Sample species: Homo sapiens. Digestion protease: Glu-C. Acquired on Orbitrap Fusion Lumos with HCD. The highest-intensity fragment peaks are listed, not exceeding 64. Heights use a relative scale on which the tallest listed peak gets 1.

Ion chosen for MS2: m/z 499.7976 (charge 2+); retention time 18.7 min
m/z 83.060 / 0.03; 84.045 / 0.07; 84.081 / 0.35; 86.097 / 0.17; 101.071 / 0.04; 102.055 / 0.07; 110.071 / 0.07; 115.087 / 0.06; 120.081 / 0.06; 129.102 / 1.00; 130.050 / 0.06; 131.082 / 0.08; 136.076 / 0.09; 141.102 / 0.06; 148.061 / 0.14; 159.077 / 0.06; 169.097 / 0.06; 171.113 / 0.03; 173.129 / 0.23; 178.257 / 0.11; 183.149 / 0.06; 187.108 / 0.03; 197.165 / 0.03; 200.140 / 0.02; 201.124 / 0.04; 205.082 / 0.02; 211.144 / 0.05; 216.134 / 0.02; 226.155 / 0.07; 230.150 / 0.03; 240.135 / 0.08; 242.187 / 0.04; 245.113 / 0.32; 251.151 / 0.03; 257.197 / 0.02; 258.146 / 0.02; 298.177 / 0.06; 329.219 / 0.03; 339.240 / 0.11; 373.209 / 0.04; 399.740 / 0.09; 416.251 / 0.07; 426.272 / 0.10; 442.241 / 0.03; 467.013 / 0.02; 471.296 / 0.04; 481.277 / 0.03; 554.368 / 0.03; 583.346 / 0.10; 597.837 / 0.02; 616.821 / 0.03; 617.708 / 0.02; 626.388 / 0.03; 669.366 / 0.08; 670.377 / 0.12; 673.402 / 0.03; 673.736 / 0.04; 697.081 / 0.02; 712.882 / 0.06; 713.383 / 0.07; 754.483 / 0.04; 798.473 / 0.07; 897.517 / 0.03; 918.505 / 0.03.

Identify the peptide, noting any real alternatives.
1. SLKSPLKPE: confident, 99%

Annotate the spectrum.
y1 = 148.061, y2 = 245.113, y3 = 373.209, y5 = 583.346, y6 = 670.377, y7 = 798.473, y7 2+ = 399.740, b2 = 201.124, b3 = 329.219, b4 = 416.251, b6 = 626.388, b7 = 754.483, b8 2+ = 426.272, y1-H2O = 130.050, a2 = 173.129, SPL internal = 298.177, PLK internal = 339.240, imm. E-H2O = 84.045, imm. K-NH3 = 84.081, imm. L/I = 86.097, imm. E = 102.055

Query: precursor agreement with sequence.
The mass error is -0.1 ppm, as the calculated m/z is 499.7977.

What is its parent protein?
Poly [ADP-ribose] polymerase 2 (PARP2, Q9UGN5), residues 223 to 231.